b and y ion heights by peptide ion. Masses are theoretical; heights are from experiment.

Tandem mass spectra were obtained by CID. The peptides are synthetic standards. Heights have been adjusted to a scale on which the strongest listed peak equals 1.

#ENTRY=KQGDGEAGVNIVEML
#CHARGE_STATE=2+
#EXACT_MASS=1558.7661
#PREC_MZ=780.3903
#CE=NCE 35
    257.161 / 0.01 <b2>
    263.142 / 0.07 <y2>
    314.182 / 0.01 <b3>
    372.170 / 0.01 <b8^2+>
    392.185 / 0.06 <y3>
    429.209 / 0.05 <b4>
    478.725 / 0.02 <b10^2+>
    486.231 / 0.03 <b5>
    491.253 / 0.05 <y4>
    535.267 / 0.05 <b11^2+>
    584.801 / 0.08 <b12^2+>
    604.337 / 0.09 <y5>
    615.273 / 0.14 <b6>
    649.323 / 0.74 <b13^2+>
    686.310 / 0.18 <b7>
    714.843 / 1.00 <b14^2+>
    718.380 / 0.13 <y6>
    743.332 / 0.48 <b8>
    817.449 / 0.56 <y7>
    842.400 / 0.28 <b9>
    874.470 / 0.07 <y8>
    945.507 / 0.08 <y9>
    956.443 / 0.09 <b10>
    1069.527 / 0.25 <b11>
    1074.550 / 0.02 <y10>
    1131.571 / 0.02 <y11>
    1168.596 / 0.39 <b12>
    1246.598 / 0.01 <y12>
    1297.638 / 0.26 <b13>
    1303.620 / 0.05 <y13>
    1428.679 / 0.01 <b14>
    1431.678 / 0.03 <y14>

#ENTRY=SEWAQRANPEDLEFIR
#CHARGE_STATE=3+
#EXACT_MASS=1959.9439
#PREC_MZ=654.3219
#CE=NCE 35
    217.082 / 0.06 <b2>
    218.139 / 0.01 <y3^2+>
    288.203 / 0.02 <y2>
    339.203 / 0.01 <y5^2+>
    379.683 / 0.02 <b6^2+>
    396.716 / 0.01 <y6^2+>
    403.161 / 0.05 <b3>
    415.201 / 0.03 <b7^2+>
    435.271 / 0.09 <y3>
    461.237 / 0.01 <y7^2+>
    472.223 / 0.16 <b8^2+>
    474.198 / 0.05 <b4>
    509.764 / 0.50 <y8^2+>
    520.749 / 0.02 <b9^2+>
    564.314 / 0.14 <y4>
    566.785 / 0.09 <y9^2+>
    585.270 / 0.14 <b10^2+>
    602.257 / 0.03 <b5>
    602.304 / 0.03 <y10^2+>
    642.784 / 0.20 <b11^2+>
    677.398 / 0.09 <y5>
    680.354 / 0.10 <y11^2+>
    699.326 / 0.10 <b12^2+>
    744.384 / 0.20 <y12^2+>
    758.358 / 0.03 <b6>
    763.847 / 0.08 <b13^2+>
    779.902 / 0.42 <y13^2+>
    792.425 / 0.19 <y6>
    829.395 / 0.08 <b7>
    837.381 / 0.04 <b14^2+>
    872.942 / 1.00 <y14^2+>
    893.923 / 0.05 <b15^2+>
    921.468 / 0.02 <y7>
    937.463 / 0.01 <y15^2+>
    943.438 / 0.29 <b8>
    1018.520 / 0.32 <y8>
    1132.563 / 0.03 <y9>
    1169.533 / 0.01 <b10>
    1203.600 / 0.01 <y10>
    1284.560 / 0.01 <b11>

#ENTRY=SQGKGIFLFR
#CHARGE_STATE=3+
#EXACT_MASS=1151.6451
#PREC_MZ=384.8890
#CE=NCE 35
    161.597 / 0.01 <y2^2+>
    175.119 / 0.04 <y1>
    201.111 / 0.01 <b4^2+>
    216.098 / 0.20 <b2>
    218.139 / 0.07 <y3^2+>
    229.622 / 0.01 <b5^2+>
    273.119 / 0.06 <b3>
    286.164 / 0.06 <b6^2+>
    291.674 / 0.23 <y4^2+>
    322.187 / 0.33 <y2>
    348.216 / 0.02 <y5^2+>
    359.698 / 0.11 <b7^2+>
    376.726 / 0.01 <y6^2+>
    401.214 / 0.02 <b4>
    416.240 / 0.06 <b8^2+>
    435.271 / 0.36 <y3>
    440.774 / 0.02 <y7^2+>
    458.236 / 0.01 <b5>
    469.285 / 1.00 <y8^2+>
    489.774 / 0.01 <b9^2+>
    533.314 / 0.06 <y9^2+>
    571.320 / 0.17 <b6>
    582.340 / 0.21 <y4>
    695.424 / 0.01 <y5>
    718.388 / 0.07 <b7>
    752.445 / 0.03 <y6>
    831.472 / 0.01 <b8>
    880.540 / 0.01 <y7>

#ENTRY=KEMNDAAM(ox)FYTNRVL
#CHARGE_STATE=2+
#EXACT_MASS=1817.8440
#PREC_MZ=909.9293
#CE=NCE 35
    258.145 / 0.01 <b2>
    387.271 / 0.04 <y3>
    389.185 / 0.03 <b3>
    454.186 / 0.03 <b8^2+>
    501.314 / 0.08 <y4>
    503.228 / 0.04 <b4>
    530.268 / 0.02 <y8^2+>
    601.305 / 0.10 <y10^2+>
    602.362 / 0.19 <y5>
    609.252 / 0.02 <b10^2+>
    618.255 / 0.22 <b5>
    689.292 / 0.06 <b6>
    760.329 / 0.28 <b7>
    765.425 / 0.26 <y6>
    781.361 / 0.06 <y13^2+>
    794.848 / 0.20 <b13^2+>
    844.382 / 1.00 <b14^2+>
    912.494 / 0.03 <y7>
    1054.433 / 0.06 <b9>
    1059.529 / 0.18 <y8>
    1130.566 / 0.17 <y9>
    1201.603 / 0.41 <y10>
    1217.497 / 0.06 <b10>
    1316.630 / 0.08 <y11>
    1318.544 / 0.04 <b11>
    1430.673 / 0.06 <y12>
    1432.587 / 0.02 <b12>
    1561.714 / 0.13 <y13>
    1588.688 / 0.01 <b13>
    1687.757 / 0.01 <b14>
    1690.756 / 0.06 <y14>

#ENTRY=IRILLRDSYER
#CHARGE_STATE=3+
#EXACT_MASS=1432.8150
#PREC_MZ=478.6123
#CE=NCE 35
    175.119 / 0.39 <y1>
    192.142 / 0.01 <b3^2+>
    248.684 / 0.01 <b4^2+>
    270.192 / 0.08 <b2>
    277.632 / 0.01 <y4^2+>
    304.162 / 0.05 <y2>
    305.226 / 0.01 <b5^2+>
    335.146 / 0.01 <y5^2+>
    383.277 / 0.20 <b3>
    413.196 / 0.02 <y6^2+>
    440.790 / 0.66 <b7^2+>
    467.225 / 0.20 <y3>
    469.738 / 0.19 <y7^2+>
    484.306 / 0.05 <b8^2+>
    496.361 / 0.15 <b4>
    526.280 / 0.10 <y8^2+>
    554.257 / 0.27 <y4>
    565.838 / 0.19 <b9^2+>
    582.822 / 0.63 <y9^2+>
    609.445 / 0.12 <b5>
    630.359 / 1.00 <b10^2+>
    660.873 / 0.01 <y10^2+>
    669.284 / 0.18 <y5>
    765.546 / 0.01 <b6>
    825.385 / 0.01 <y6>
    880.573 / 0.01 <b7>
    967.605 / 0.01 <b8>
    1051.553 / 0.01 <y8>
    1130.668 / 0.01 <b9>

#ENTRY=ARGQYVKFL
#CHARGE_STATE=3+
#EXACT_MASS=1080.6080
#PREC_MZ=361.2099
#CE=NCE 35
    132.102 / 0.07 <y1>
    143.087 / 0.01 <b3^2+>
    204.136 / 0.01 <y3^2+>
    207.116 / 0.16 <b4^2+>
    228.146 / 0.08 <b2>
    253.670 / 0.17 <y4^2+>
    279.170 / 0.06 <y2>
    285.167 / 0.02 <b3>
    288.648 / 0.30 <b5^2+>
    335.202 / 0.34 <y5^2+>
    338.182 / 0.52 <b6^2+>
    399.231 / 0.01 <y6^2+>
    402.230 / 0.01 <b7^2+>
    407.265 / 1.00 <y3>
    413.226 / 0.32 <b4>
    427.742 / 0.06 <y7^2+>
    475.764 / 0.69 <b8^2+>
    506.334 / 0.88 <y4>
    576.289 / 0.22 <b5>
    669.397 / 0.24 <y5>
    675.357 / 0.02 <b6>
    797.456 / 0.01 <y6>
    803.452 / 0.01 <b7>

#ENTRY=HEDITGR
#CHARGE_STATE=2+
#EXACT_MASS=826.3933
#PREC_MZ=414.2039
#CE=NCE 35
    175.119 / 0.15 <y1>
    223.640 / 0.03 <y4^2+>
    232.140 / 0.03 <y2>
    248.114 / 0.03 <b4^2+>
    267.109 / 0.43 <b2>
    281.153 / 0.01 <y5^2+>
    298.637 / 0.02 <b5^2+>
    333.188 / 0.10 <y3>
    382.136 / 0.32 <b3>
    446.272 / 0.31 <y4>
    495.220 / 0.06 <b4>
    561.299 / 1.00 <y5>
    596.267 / 0.02 <b5>
    653.289 / 0.06 <b6>
    690.342 / 0.70 <y6>

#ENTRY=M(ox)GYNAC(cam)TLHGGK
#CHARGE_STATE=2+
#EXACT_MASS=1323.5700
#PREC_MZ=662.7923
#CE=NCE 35
    204.134 / 0.03 <y2>
    205.064 / 0.09 <b2>
    261.156 / 0.37 <y3>
    368.127 / 0.47 <b3>
    386.692 / 0.03 <y7^2+>
    398.215 / 0.51 <y4>
    422.211 / 0.02 <y8^2+>
    479.232 / 0.14 <y9^2+>
    482.170 / 0.20 <b4>
    511.299 / 0.19 <y5>
    553.208 / 0.35 <b5>
    560.764 / 0.69 <y10^2+>
    561.229 / 0.69 <b10^2+>
    589.275 / 0.18 <y11^2+>
    589.740 / 0.18 <b11^2+>
    612.346 / 0.42 <y6>
    713.238 / 0.07 <b6>
    772.377 / 0.64 <y7>
    814.286 / 0.06 <b7>
    843.414 / 0.72 <y8>
    927.370 / 0.10 <b8>
    957.457 / 1.00 <y9>
    1064.429 / 0.72 <b9>
    1120.520 / 0.11 <y10>
    1121.450 / 0.22 <b10>
    1177.542 / 0.13 <y11>
    1178.472 / 0.12 <b11>

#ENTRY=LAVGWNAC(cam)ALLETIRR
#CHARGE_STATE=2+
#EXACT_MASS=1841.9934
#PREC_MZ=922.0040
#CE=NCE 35
    284.197 / 0.04 <b3>
    331.220 / 0.02 <y2>
    341.218 / 0.04 <b4>
    444.304 / 0.04 <y3>
    486.303 / 0.05 <y8^2+>
    527.298 / 0.13 <b5>
    545.352 / 0.42 <y4>
    566.319 / 0.08 <y9^2+>
    601.837 / 0.15 <y10^2+>
    641.341 / 0.18 <b6>
    658.859 / 0.27 <y11^2+>
    674.394 / 0.08 <y5>
    712.378 / 0.13 <b7>
    751.898 / 0.18 <y12^2+>
    780.409 / 0.55 <y13^2+>
    787.478 / 0.22 <y6>
    829.943 / 0.69 <y14^2+>
    834.948 / 0.11 <b15^2+>
    865.462 / 0.16 <y15^2+>
    872.408 / 0.09 <b8>
    900.562 / 1.00 <y7>
    943.445 / 0.07 <b9>
    971.600 / 0.11 <y8>
    1056.530 / 0.13 <b10>
    1131.630 / 0.12 <y9>
    1169.614 / 0.10 <b11>
    1202.667 / 0.09 <y10>
    1298.656 / 0.09 <b12>
    1316.710 / 0.09 <y11>
    1399.704 / 0.02 <b13>
    1502.790 / 0.03 <y12>
    1559.811 / 0.02 <y13>
    1658.880 / 0.01 <y14>
    1668.889 / 0.58 <b15>

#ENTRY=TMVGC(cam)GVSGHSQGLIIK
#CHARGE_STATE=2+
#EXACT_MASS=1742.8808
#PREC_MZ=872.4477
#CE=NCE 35
    260.197 / 0.06 <y2>
    332.164 / 0.03 <b3>
    373.281 / 0.12 <y3>
    389.185 / 0.03 <b4>
    448.272 / 0.02 <y8^2+>
    486.365 / 0.06 <y4>
    537.229 / 0.01 <b11^2+>
    543.386 / 0.10 <y5>
    549.216 / 0.02 <b5>
    569.833 / 0.02 <y11^2+>
    598.343 / 0.03 <y12^2+>
    601.258 / 0.01 <b12^2+>
    606.237 / 0.04 <b6>
    629.769 / 0.03 <b13^2+>
    671.445 / 0.10 <y6>
    678.359 / 0.13 <y13^2+>
    686.311 / 0.10 <b14^2+>
    705.306 / 0.12 <b7>
    706.869 / 0.42 <y14^2+>
    742.853 / 0.20 <b15^2+>
    756.404 / 0.85 <y15^2+>
    758.477 / 0.27 <y7>
    792.338 / 0.05 <b8>
    799.395 / 0.08 <b16^2+>
    849.359 / 0.02 <b9>
    895.536 / 0.17 <y8>
    952.557 / 0.35 <y9>
    986.418 / 0.19 <b10>
    1039.589 / 1.00 <y10>
    1073.450 / 0.08 <b11>
    1138.658 / 0.12 <y11>
    1195.679 / 0.33 <y12>
    1201.509 / 0.11 <b12>
    1258.530 / 0.05 <b13>
    1355.710 / 0.06 <y13>
    1371.614 / 0.23 <b14>
    1412.731 / 0.17 <y14>
    1484.698 / 0.30 <b15>
    1511.800 / 0.06 <y15>
    1597.782 / 0.14 <b16>

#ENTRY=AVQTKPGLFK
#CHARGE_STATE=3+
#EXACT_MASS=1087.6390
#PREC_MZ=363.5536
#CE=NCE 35
    147.113 / 0.01 <y1>
    147.594 / 0.04 <y2^2+>
    232.647 / 0.01 <y4^2+>
    281.173 / 0.01 <y5^2+>
    294.181 / 0.01 <y2>
    345.221 / 0.06 <y6^2+>
    398.240 / 0.01 <b8^2+>
    407.265 / 0.01 <y3>
    459.774 / 1.00 <y8^2+>
    464.287 / 0.01 <y4>
    471.774 / 0.01 <b9^2+>
    509.308 / 0.16 <y9^2+>
    528.314 / 0.02 <b5>
    561.340 / 0.12 <y5>
    625.367 / 0.01 <b6>
    682.388 / 0.01 <b7>
    689.434 / 0.01 <y6>
    790.482 / 0.01 <y7>
    795.472 / 0.01 <b8>